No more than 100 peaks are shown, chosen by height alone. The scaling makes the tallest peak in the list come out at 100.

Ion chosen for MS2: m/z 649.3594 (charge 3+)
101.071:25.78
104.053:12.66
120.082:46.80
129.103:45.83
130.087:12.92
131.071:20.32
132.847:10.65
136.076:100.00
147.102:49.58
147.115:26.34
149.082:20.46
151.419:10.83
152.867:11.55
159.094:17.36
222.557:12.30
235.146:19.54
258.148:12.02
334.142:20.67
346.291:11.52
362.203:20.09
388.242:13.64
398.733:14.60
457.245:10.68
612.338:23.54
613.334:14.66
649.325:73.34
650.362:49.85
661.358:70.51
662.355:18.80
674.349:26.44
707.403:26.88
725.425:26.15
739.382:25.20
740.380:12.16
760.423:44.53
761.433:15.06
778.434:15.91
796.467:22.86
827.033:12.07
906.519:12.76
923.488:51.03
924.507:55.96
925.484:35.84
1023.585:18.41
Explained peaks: 147.115 -> y1 +K; 362.203 -> y3 +SQ; 661.358 -> y6 +GEL; 760.423 -> y7 +V; 923.488 -> y8 +Y; 612.338 -> b7; 725.425 -> b8 +I; 796.467 -> b9 +A; 924.507 -> b10 +Q; 1023.585 -> b11 +V; 129.103 -> y1-H2O; 130.087 -> y1-NH3; 258.148 -> y2-NH3; 707.403 -> b8-H2O; 778.434 -> b9-H2O; 906.519 -> b10-H2O; 101.071 -> immonium Q; 136.076 -> immonium Y; 662.355 -> y6 isotope; 761.433 -> y7 isotope
ID: TPIGVGSIAQVYVGELSQK [firm]
PTMs: none
Molecular formula: C87H144N22O28
Theoretical neutral mass: 1945.0520 Da
Mass error: +2.2 ppm
Bond coverage: 9 of 18
Source protein: ABC1 family protein YPL109C, mitochondrial (YPL109C, Q02981)
Taxon: Saccharomyces cerevisiae
Measured neutral mass: 1945.056 Da
Residues the ladder does not order: T1-S7, G14-L16, S17-Q18

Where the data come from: Species sampled: Saccharomyces cerevisiae. Proteins were digested with trypsin. Fragment ions were generated by HCD.